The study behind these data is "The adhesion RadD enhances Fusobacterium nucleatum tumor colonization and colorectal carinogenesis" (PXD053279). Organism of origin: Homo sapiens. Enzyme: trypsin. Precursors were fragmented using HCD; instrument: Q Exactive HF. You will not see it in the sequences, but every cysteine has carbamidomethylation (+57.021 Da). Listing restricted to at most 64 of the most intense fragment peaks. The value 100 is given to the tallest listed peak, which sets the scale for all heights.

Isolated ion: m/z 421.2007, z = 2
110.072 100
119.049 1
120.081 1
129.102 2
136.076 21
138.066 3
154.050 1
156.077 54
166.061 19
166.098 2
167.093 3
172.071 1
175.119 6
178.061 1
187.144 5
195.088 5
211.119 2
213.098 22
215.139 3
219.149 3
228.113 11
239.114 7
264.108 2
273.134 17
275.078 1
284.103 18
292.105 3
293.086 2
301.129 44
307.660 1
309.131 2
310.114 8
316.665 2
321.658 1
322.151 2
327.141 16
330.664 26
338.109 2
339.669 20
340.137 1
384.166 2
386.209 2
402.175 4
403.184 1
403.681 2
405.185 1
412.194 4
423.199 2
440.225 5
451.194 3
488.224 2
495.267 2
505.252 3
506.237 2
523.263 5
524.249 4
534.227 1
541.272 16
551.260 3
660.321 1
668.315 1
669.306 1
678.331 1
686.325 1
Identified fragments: 156.077 y1 +H, 213.098 y2 +G, 327.141 y3 +N, 440.225 y4 +I, 541.272 y5 +T, 678.331 y6 +H, 339.669 y6^2, 301.129 b2 +YH, 402.175 b3 +T, 686.325 b6 +ING, 138.066 y1-H2O, 195.088 y2-H2O, 309.131 y3-H2O, 310.114 y3-NH3, 423.199 y4-NH3, 523.263 y5-H2O, 524.249 y5-NH3, 660.321 y6-H2O, 330.664 y6-H2O^2, 384.166 b3-H2O, 668.315 b6-H2O, 273.134 a2, 412.194 precursor-H2O^2, 172.071 int. NG, 187.144 int. TI-CO, 211.119 int. HT-CO, 215.139 int. TI, 239.114 int. HT, 110.072 immonium H, 136.076 immonium Y
Candidate: YHTINGH, probability 99%
Modified residues: none
Molecular formula: C37H52N12O11
Calculated mass: 840.3879 Da
Matched intensity: 79%
Bond coverage: 6 of 6
Neutral mass: 840.387 Da
Residues whose order the peaks leave open: none